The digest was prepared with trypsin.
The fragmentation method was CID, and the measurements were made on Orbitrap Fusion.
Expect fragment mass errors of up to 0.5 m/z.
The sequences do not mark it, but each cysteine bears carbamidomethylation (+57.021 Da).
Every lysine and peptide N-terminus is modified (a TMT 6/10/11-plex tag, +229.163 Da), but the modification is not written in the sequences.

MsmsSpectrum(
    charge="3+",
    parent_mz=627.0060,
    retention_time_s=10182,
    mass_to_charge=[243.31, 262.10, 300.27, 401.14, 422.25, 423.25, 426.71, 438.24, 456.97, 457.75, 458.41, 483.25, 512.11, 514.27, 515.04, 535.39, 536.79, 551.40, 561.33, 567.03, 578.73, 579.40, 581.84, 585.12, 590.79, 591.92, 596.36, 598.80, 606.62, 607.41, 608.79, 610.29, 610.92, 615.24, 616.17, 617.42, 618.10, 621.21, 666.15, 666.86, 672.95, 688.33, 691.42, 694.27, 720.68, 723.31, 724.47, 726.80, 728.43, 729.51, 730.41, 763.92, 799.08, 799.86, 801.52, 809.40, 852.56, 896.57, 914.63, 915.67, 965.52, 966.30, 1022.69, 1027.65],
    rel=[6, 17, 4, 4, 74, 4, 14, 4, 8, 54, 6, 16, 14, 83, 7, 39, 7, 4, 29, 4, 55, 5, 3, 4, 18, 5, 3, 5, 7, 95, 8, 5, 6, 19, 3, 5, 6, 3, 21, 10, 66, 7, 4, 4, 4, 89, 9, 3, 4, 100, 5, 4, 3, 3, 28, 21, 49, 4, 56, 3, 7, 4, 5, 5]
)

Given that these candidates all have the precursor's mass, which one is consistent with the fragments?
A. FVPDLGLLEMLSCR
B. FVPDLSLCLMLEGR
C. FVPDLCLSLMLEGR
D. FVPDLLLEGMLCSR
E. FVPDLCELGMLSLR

D, peptide FVPDLLLEGMLCSR.

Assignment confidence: 99%
Matched peaks:
  262.10 y2
  422.25 y3
  535.39 y4
  666.15 y5
  723.31 y6
  852.56 y7
  426.71 y7++
  965.52 y8
  483.25 y8++
  596.36 y10++
  688.33 b4
  801.52 b5
  914.63 b6
  1027.65 b7
  514.27 b7++
  578.73 b8++
  607.41 b9++
  672.95 b10++
  729.51 b11++
  809.40 b12++
  896.57 b6-H2O
  423.25 y3 isotope
  724.47 y6 isotope
  915.67 b6 isotope